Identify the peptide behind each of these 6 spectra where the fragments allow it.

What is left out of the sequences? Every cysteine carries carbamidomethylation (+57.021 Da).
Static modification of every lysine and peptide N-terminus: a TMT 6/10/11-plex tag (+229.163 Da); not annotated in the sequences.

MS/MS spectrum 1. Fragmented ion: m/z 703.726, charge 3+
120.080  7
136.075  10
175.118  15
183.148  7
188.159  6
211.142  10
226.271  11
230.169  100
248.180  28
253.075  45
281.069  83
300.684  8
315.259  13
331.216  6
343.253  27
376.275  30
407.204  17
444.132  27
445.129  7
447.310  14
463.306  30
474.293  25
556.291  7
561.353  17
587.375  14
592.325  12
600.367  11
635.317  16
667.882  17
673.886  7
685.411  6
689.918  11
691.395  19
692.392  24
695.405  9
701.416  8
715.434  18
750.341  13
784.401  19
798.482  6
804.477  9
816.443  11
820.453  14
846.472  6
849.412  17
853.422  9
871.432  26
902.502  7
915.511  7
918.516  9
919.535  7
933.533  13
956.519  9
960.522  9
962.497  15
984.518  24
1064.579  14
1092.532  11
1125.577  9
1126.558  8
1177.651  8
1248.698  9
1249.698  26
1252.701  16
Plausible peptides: {"ET(-h2o)NLDSLPLVDTHSK": "55%", "E(-h2o)TNLDSLPLVDTHSK": "20%", "ETNLD(-h2o)SLPLVDTHSK": "10%", "other": "15%"}
Positional isomers that this scan does not fully resolve.
Annotation under the best match: 230.169 -> tag ion | 300.684 -> y3(2+) | 331.216 -> a1 | 376.275 -> y1 | 463.306 -> y2 | 556.291 -> b3 | 600.367 -> y3 | 701.416 -> y4 | 784.401 -> b5 | 816.443 -> y5 | 853.422 -> b6-H2O | 871.432 -> b6 | 915.511 -> y6 | 956.519 -> a7 | 984.518 -> b7

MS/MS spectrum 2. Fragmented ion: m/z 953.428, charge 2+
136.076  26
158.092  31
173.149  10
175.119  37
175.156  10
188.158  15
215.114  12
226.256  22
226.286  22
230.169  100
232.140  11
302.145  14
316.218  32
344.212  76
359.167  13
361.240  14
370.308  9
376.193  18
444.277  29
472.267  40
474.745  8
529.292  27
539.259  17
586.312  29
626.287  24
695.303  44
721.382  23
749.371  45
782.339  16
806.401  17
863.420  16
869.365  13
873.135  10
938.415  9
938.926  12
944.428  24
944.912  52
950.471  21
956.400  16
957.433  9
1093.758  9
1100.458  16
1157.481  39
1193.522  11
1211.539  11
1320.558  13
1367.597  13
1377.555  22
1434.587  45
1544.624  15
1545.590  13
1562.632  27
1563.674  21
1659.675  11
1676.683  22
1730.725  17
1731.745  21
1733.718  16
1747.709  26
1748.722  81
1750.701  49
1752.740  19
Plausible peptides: {"NQGGYGGSSSSS(-h2o)SYGSGR": "55%", "NQGGYGGSSSS(-h2o)SSYGSGR": "20%", "NQGGYGGSSSSSS(-h2o)YGSGR": "5%", "other": "20%"}
Positional isomers that this scan does not fully resolve.
Annotation under the best match: 136.076 -> immonium Y | 158.092 -> y1-NH3 | 175.119 -> y1 | 215.114 -> y2-NH3 | 230.169 -> tag ion | 232.140 -> y2 | 302.145 -> y3-NH3 | 316.218 -> a1 | 344.212 -> b1 | 359.167 -> y4-NH3 | 376.193 -> y4 | 444.277 -> a2 | 472.267 -> b2 | 529.292 -> b3 | 539.259 -> y5 | 586.312 -> b4 | 626.287 -> y6 | 695.303 -> y7 | 721.382 -> a5 | 749.371 -> b5 | 782.339 -> y8 | 806.401 -> b6 | 863.420 -> b7 | 869.365 -> y9 | 938.415 -> y10-H2O | 944.428 -> parent-H2O(2+) | 944.912 -> parent-NH3(2+) | 950.471 -> b8 | 956.400 -> y10 | 1100.458 -> y12 | 1157.481 -> y13 | 1193.522 -> b11-H2O | 1211.539 -> b11 | 1320.558 -> y14 | 1367.597 -> b13 | 1377.555 -> y15 | 1434.587 -> y16 | 1544.624 -> y17-H2O | 1545.590 -> y17-NH3 | 1562.632 -> y17 | 1731.745 -> b17

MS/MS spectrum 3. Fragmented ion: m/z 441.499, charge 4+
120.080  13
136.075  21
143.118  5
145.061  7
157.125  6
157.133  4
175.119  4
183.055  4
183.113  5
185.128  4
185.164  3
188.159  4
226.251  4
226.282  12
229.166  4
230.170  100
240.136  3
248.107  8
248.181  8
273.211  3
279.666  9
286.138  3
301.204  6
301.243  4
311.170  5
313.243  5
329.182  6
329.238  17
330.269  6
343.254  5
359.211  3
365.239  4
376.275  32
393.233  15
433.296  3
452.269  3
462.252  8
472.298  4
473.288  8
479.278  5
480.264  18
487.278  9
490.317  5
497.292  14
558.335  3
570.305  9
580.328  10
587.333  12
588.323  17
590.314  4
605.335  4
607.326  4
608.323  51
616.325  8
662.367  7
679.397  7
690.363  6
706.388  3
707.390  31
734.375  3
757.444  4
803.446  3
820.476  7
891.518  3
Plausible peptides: not identified

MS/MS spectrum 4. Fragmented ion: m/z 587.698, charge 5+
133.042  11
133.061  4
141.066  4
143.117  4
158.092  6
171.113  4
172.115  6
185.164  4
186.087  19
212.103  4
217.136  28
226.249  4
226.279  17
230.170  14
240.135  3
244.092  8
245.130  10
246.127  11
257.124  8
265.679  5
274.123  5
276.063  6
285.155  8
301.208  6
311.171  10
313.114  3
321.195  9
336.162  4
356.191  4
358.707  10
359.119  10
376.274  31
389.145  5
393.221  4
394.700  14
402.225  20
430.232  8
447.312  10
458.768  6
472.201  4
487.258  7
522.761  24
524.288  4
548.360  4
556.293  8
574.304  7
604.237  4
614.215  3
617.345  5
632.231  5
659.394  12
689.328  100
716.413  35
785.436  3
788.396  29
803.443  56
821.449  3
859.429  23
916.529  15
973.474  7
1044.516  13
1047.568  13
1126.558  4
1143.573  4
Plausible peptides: no confident match

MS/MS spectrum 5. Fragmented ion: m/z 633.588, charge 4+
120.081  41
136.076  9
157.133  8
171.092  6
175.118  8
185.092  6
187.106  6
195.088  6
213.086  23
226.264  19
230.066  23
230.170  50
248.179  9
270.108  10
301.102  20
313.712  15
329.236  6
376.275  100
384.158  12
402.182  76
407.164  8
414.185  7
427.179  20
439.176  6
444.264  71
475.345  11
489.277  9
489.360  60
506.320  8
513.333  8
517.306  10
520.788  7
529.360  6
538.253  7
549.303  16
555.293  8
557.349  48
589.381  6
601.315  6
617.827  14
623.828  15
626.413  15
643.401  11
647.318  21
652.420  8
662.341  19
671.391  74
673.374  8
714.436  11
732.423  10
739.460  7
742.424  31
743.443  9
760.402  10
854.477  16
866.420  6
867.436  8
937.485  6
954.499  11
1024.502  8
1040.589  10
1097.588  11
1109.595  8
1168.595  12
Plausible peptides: {"VDINTPDVDVHGPDW(ox)HLK": "60%", "VDINTPDVDVHGP(ox)DWHLK": "15%", "other": "25%"}
Positional isomers that this scan does not fully resolve.
Annotation under the best match: 230.170 -> tag ion | 270.108 -> int(GPD) | 313.712 -> y3(2+) | 329.236 -> b1 | 376.275 -> y1 | 407.164 -> int(HGPD) | 427.179 -> int(PDVD) | 444.264 -> b2 | 489.360 -> y2 | 520.788 -> y6(2+) | 549.303 -> y7(2+) | 557.349 -> b3 | 617.827 -> y8(2+) | 626.413 -> y3 | 671.391 -> b4 | 1097.588 -> y7

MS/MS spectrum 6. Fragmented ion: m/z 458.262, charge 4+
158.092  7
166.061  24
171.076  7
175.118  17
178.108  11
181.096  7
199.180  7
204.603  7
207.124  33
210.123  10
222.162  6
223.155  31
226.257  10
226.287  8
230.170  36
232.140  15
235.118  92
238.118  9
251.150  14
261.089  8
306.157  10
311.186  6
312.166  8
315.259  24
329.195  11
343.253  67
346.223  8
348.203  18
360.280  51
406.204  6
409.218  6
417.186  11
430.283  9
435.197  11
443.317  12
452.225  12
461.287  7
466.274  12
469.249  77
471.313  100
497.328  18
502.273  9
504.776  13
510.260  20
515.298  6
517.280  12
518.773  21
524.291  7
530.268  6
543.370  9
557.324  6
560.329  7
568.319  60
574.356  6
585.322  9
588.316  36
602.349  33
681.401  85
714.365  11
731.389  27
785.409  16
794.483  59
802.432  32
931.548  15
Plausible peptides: {"LQMEAPHIIVGT(-h2o)PGR": "90%"}
Annotation: 158.092 -> y1-NH3 | 175.118 -> y1 | 181.096 -> int(T(-h2o)P) | 207.124 -> int(PH-CO) | 223.155 -> int(HI-CO) | 230.170 -> tag ion | 232.140 -> y2 | 235.118 -> int(PH) | 238.118 -> int(GT(-h2o)P) | 251.150 -> int(HI) | 261.089 -> int(ME) | 306.157 -> int(APH) | 311.186 -> y9(3+) | 312.166 -> y3-NH3 | 315.259 -> a1 | 329.195 -> y3 | 343.253 -> b1 | 348.203 -> int(PHI) | 435.197 -> int(EAPH) | 443.317 -> a2 | 452.225 -> y5-NH3 | 461.287 -> int(PHII) | 466.274 -> y9(2+) | 469.249 -> y5 | 471.313 -> b2 | 510.260 -> b7-NH3(2+) | 518.773 -> b7(2+) | 568.319 -> y6 | 574.356 -> a3 | 585.322 -> b3-NH3 | 602.349 -> b3 | 681.401 -> y7 | 714.365 -> b4-NH3 | 731.389 -> b4 | 785.409 -> b5-NH3 | 794.483 -> y8 | 802.432 -> b5 | 931.548 -> y9

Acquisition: The sample analysed here came from Homo sapiens. Sample conditions: strain: SaOS-2; material: osteosarcoma cells; tmt mix: MST4 overexpression and empty vector control, three replicates each. The digest was prepared with trypsin. Precursors were fragmented using HCD; instrument: Orbitrap Fusion.